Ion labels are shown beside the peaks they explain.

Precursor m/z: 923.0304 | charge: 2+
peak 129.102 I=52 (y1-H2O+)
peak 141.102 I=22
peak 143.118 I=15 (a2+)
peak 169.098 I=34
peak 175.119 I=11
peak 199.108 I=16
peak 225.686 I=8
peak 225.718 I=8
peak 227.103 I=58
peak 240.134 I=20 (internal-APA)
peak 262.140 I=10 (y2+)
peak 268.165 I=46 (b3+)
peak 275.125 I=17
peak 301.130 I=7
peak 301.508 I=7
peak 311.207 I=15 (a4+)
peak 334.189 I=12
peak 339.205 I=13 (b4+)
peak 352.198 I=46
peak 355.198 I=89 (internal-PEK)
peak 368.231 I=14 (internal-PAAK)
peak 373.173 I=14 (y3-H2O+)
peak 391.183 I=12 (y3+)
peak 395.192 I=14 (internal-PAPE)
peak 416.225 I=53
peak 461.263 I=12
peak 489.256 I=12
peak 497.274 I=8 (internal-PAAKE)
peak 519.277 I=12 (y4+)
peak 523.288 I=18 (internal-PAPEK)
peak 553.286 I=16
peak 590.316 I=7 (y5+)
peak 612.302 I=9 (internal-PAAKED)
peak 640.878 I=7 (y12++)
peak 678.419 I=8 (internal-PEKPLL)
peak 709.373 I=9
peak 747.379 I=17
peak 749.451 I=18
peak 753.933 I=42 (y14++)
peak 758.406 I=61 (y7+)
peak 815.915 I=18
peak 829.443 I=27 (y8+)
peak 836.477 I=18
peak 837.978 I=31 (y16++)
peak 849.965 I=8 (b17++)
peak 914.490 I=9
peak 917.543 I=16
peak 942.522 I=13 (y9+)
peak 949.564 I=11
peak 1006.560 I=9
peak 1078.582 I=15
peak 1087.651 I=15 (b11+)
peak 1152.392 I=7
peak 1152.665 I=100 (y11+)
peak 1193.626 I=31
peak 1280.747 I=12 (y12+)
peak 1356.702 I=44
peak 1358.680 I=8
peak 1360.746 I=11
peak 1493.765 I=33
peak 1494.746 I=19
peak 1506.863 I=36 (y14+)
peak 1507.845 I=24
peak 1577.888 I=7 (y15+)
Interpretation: GLPAPEKPLLAPAAKEDK (firm)
Chemical formula: C84H141N21O25
Monoisotopic mass: 1844.0407 Da
Precursor mass error: +3.0 ppm
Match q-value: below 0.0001
Protein match: Small ribosomal subunit protein bS16 (rpsP, A0ABY6ICD4)
Location: 85-102
Measured neutral mass: 1844.046 Da
Order not fixed by the main ion series: G1-L2, P5-E6, P8-L9, P12-A13
Apparently also in the isolation window: TLHHYDEIGLLHPSGR [z=2] - y1+ 175.119, b3+ 352.198, y4+ 416.225, b4+ 489.256, y5+ 553.286, y8+ 836.477, y9+ 949.564, y11+ 1193.626

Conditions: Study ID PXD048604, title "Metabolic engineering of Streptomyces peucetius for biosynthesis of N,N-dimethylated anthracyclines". organism=Streptomyces peucetius subsp. caesius. The protease here was trypsin. How were the spectra acquired? On Q Exactive HF, using HCD.